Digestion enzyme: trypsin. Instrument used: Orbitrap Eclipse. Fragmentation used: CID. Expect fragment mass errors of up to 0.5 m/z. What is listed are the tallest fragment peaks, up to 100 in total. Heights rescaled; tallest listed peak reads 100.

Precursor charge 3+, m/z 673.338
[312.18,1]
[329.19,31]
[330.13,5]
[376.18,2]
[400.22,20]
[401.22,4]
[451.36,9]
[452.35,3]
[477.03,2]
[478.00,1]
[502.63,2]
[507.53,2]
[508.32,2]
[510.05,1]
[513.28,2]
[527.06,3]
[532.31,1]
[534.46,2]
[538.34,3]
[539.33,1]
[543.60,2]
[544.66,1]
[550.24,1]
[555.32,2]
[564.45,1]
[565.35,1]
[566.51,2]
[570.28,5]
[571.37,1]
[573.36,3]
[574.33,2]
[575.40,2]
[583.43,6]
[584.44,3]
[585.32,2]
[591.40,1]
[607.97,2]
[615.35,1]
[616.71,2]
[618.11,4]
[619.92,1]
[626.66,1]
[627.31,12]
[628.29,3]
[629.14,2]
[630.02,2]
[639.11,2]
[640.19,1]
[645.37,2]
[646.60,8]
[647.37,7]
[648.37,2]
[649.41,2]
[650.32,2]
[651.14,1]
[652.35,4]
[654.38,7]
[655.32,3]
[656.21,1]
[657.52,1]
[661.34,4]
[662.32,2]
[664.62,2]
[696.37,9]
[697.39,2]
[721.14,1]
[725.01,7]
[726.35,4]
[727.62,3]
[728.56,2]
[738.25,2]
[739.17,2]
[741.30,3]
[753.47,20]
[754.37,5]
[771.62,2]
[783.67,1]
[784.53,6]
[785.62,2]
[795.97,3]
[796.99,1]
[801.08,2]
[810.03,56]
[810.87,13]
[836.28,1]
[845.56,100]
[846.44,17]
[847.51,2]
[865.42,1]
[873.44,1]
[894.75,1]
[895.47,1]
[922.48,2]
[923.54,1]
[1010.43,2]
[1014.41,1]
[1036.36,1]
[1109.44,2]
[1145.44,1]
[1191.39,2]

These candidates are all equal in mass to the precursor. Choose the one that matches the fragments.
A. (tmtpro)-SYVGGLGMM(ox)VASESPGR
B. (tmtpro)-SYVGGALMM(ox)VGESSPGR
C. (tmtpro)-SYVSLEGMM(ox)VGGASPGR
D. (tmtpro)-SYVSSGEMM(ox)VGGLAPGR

Option: D; peptide: (tmtpro)-SYVSSGEMM(ox)VGGLAPGR.

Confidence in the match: 98%
Peak identities: 845.56 b14++, 810.03 b13++, 329.19 y3, 753.47 b12++, 400.22 y4, 627.31 y7, 696.37 b10++, 646.60 b9++, 654.38 b3, 725.01 b11++, 570.28 y6, 401.22 y4 13C, 726.35 y8, 628.29 y7 13C, 655.32 b3 13C, 741.30 b4, 573.36 b8++, 513.28 y5, 555.32 b2, 922.48 b16++, 571.37 y6 13C